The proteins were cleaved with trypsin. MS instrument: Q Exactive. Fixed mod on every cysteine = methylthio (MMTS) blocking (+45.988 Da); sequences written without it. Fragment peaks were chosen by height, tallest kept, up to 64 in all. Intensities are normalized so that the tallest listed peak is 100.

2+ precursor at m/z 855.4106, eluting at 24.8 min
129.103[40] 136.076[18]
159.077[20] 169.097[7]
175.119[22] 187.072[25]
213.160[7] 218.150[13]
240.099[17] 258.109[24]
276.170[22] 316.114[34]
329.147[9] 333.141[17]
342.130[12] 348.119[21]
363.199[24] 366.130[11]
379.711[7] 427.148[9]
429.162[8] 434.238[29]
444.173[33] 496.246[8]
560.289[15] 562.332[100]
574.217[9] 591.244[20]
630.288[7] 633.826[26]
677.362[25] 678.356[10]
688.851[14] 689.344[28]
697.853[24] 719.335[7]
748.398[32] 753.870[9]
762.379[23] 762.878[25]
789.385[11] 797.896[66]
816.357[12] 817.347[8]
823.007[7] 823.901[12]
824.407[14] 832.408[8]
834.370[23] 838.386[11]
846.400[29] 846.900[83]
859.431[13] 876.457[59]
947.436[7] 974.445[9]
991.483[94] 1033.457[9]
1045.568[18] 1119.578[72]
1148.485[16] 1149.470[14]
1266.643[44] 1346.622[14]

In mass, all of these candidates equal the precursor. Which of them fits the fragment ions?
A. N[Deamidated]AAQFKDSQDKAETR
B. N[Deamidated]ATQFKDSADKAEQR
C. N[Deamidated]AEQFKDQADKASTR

C, N[Deamidated]AEQFKDQADKASTR.

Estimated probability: 99%
Assignments: 175.119 y1 | 276.170 y2 | 363.199 y3 | 434.238 y4 | 562.332 y5 | 677.362 y6 | 748.398 y7 | 876.457 y8 | 991.483 y9 | 496.246 y9²⁺ | 1119.578 y10 | 560.289 y10²⁺ | 1266.643 y11 | 633.826 y11²⁺ | 697.853 y12²⁺ | 762.379 y13²⁺ | 797.896 y14²⁺ | 187.072 b2 | 316.114 b3 | 444.173 b4 | 591.244 b5 | 719.335 b6 | 834.370 b7 | 1033.457 b9 | 1148.485 b10 | 859.431 y8-NH3 | 974.445 y9-NH3 | 688.851 y12-H2O²⁺ | 689.344 y12-NH3²⁺ | 753.870 y13-NH3²⁺ | 789.385 y14-NH3²⁺ | 427.148 b4-NH3 | 574.217 b5-NH3 | 816.357 b7-H2O | 817.347 b7-NH3 | 630.288 b11-NH3²⁺ | 159.077 a2 | 846.400 precursor-H2O²⁺ | 846.900 precursor-NH3²⁺ | 240.099 int. EQ-H2O | 258.109 int. EQ | 329.147 int. AEQ | 762.878 y13²⁺ 13C